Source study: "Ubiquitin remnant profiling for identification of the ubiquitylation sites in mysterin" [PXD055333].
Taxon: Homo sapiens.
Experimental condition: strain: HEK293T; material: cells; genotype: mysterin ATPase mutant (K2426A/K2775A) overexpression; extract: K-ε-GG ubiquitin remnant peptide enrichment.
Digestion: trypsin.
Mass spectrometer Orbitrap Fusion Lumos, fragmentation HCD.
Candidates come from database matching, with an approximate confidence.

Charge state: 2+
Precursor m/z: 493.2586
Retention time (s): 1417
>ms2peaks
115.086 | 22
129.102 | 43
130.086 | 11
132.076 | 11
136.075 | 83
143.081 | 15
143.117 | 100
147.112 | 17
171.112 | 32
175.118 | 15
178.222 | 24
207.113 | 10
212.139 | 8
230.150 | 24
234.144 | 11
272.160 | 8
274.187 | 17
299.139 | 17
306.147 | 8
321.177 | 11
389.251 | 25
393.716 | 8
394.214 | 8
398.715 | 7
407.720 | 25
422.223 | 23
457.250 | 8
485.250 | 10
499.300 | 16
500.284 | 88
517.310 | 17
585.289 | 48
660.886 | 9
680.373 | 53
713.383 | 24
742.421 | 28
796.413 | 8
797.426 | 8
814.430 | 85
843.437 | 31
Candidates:
1. AAYYQK[GG]K: secure
Modified residues: a diglycine remnant of ubiquitin on K6; Chemical formula: C45H68N12O13; Theoretical neutral mass: 984.5029 Da; Explained intensity: 44%; Bonds covered: 5 of 6; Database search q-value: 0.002; Protein's organism: Homo sapiens
Identified fragments: [(500.284, "y3-NH3"), (136.075, "imm Y"), (680.373, "y4"), (129.102, "y1-H2O"), (843.437, "y5"), (389.251, "y2"), (422.223, "y5++"), (115.086, "a2"), (147.112, "y1"), (517.310, "y3"), (499.300, "y3-H2O"), (143.081, "b2"), (130.086, "y1-NH3"), (306.147, "b3")]
Probably mixed in: AVTKYTSSK/2 at m/z 492.77, with b2 171.112, y2 234.144, b3 272.160, y3 321.177, y5 585.289, y6 713.383, y7 814.430